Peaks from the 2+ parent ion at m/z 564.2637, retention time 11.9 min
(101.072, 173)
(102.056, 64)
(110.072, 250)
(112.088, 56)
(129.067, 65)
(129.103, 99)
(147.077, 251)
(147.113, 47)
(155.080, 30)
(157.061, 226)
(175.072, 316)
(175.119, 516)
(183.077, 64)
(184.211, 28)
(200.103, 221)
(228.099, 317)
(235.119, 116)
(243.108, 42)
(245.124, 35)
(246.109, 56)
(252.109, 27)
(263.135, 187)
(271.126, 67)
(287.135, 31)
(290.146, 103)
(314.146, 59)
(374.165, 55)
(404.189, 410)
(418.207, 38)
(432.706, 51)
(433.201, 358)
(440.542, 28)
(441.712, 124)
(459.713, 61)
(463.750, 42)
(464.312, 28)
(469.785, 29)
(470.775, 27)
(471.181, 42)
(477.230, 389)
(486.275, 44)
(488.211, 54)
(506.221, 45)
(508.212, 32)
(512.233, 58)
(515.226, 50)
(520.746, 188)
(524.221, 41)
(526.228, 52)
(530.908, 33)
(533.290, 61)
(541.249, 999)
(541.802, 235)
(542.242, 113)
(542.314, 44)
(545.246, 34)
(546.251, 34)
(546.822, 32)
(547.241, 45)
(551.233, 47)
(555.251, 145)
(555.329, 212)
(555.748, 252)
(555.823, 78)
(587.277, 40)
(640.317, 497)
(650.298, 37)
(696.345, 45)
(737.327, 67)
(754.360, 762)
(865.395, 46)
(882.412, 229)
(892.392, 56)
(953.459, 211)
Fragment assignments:
m/z 175.119: y1
m/z 290.146: y2
m/z 404.189: y3
m/z 541.249: y4
m/z 640.317: y5
m/z 754.360: y6
m/z 882.412: y7
m/z 441.712: y7^2
m/z 953.459: y8
m/z 477.230: y8^2
m/z 520.746: y9^2
m/z 175.072: b2
m/z 246.109: b3
m/z 374.165: b4
m/z 488.211: b5
m/z 587.277: b6
m/z 524.221: y4-17
m/z 737.327: y6-17
m/z 865.395: y7-17
m/z 432.706: y7-18^2
m/z 433.201: y7-17^2
m/z 512.233: y9-17^2
m/z 157.061: b2-18
m/z 228.099: b3-18
m/z 471.181: b5-17
m/z 147.077: a2
m/z 555.251: precursor-18^2
m/z 555.748: precursor-17^2
m/z 200.103: AQ internal
m/z 243.108: QN internal
m/z 252.109: HN internal
m/z 287.135: SAQ internal
m/z 314.146: AQN internal
m/z 101.072: imm. Q
m/z 110.072: imm. H
m/z 112.088: imm. R-17
Putative peptide: SSAQNVHNDR
Estimated probability: 0.99
PTMs: none
Elemental formula: C43H70N18O18
Calculated mass: 1126.5115 Da
Precursor mass error: +1.2 ppm
Explained intensity: 76%
Bond coverage: 9 of 9
Protein: Katanin p60 ATPase-containing subunit A1 (KATNA1, O75449)
Position in protein: 139-148
Species: Homo sapiens
Measured neutral mass: 1126.513 Da
Stretches of unproven order: none

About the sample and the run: Sample from Homo sapiens. Digested with trypsin. Precursors were fragmented using HCD.